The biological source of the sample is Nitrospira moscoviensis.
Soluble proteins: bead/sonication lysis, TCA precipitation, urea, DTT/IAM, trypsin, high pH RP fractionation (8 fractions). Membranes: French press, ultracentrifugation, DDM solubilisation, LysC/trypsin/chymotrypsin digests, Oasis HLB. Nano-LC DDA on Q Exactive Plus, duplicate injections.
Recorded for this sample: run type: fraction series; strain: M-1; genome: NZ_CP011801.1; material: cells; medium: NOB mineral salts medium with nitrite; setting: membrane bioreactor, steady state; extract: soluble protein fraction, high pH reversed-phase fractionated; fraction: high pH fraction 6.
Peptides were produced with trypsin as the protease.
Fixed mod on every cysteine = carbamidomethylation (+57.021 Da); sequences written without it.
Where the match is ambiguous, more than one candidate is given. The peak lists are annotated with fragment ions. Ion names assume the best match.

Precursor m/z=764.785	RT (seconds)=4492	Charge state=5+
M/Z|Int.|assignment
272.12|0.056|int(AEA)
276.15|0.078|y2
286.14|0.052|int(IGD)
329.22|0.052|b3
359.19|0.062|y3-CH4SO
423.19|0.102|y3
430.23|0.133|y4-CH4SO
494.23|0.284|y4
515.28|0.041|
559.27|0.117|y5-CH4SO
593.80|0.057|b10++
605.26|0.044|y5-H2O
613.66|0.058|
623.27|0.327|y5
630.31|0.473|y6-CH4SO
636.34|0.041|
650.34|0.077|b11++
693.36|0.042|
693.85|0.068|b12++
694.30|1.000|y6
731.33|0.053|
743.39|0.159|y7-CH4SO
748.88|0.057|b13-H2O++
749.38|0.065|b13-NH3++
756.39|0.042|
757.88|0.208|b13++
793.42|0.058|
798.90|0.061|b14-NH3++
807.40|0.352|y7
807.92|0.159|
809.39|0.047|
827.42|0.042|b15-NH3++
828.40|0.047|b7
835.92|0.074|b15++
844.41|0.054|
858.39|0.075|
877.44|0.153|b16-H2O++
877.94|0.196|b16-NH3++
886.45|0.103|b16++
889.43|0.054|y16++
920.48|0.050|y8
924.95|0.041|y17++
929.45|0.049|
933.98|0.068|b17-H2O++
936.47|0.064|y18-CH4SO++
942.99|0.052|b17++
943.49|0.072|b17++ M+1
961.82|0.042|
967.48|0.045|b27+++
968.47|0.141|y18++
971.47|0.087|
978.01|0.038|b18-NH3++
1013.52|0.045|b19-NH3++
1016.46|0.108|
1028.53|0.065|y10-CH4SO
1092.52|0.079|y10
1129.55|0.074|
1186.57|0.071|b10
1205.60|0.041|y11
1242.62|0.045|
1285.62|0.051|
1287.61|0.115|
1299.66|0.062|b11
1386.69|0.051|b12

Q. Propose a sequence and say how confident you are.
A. LSKPCQNKTEISQVGTISANNDKTIGDLIAEAM[Oxidation]EK
How sure: 99%